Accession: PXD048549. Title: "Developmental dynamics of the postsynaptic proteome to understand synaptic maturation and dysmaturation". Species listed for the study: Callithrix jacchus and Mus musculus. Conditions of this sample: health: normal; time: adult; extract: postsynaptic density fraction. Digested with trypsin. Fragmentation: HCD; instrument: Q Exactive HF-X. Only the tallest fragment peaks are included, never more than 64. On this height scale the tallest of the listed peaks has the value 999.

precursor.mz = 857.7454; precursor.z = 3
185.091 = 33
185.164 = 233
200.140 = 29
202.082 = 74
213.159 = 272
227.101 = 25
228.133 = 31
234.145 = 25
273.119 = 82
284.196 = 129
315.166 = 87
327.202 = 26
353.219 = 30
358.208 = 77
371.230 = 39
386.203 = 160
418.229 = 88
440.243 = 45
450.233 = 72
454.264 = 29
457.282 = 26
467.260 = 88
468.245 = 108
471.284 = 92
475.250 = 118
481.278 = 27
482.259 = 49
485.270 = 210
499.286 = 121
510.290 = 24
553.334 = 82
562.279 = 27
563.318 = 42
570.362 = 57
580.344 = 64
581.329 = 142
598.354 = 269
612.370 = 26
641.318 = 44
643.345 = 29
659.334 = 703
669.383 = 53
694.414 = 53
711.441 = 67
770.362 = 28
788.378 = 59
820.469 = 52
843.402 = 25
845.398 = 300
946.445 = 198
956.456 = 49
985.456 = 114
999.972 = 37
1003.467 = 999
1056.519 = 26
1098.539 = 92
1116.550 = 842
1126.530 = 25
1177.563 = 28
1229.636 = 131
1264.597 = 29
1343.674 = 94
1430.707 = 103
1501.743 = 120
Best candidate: SPSSTLSGPDLAGHSSSATSTPEELR (0.90)
Modifications: none; Elemental formula: C105H171N31O44; Precursor mass error: +1.8 ppm; Share of listed intensity explained: 4%; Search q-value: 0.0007; Taxon: Mus musculus
Peak assignments: 185.09 = b2 | 643.35 = y5 | 956.46 = y19++ | 999.97 = y20++ | 1056.52 = y21++ | 1098.54 = y22-NH3++ | 1177.56 = y11 | 1264.60 = y12
Probably co-isolated: VIASNILGTGEPSGPSSK [z=2] - 213.16 = b2 | 234.15 = y2 | 284.20 = b3 | 371.23 = b4 | 418.23 = y4 | 475.25 = y5 | 485.27 = b5 | 562.28 = y6 | 598.35 = b6 | 659.33 = y7 | 711.44 = b7 | 788.38 = y8 | 845.40 = y9 | 946.45 = y10 | 1003.47 = y11 | 1116.55 = y12 | 1229.64 = y13 | 1343.67 = y14 | 1430.71 = y15 | 1501.74 = y16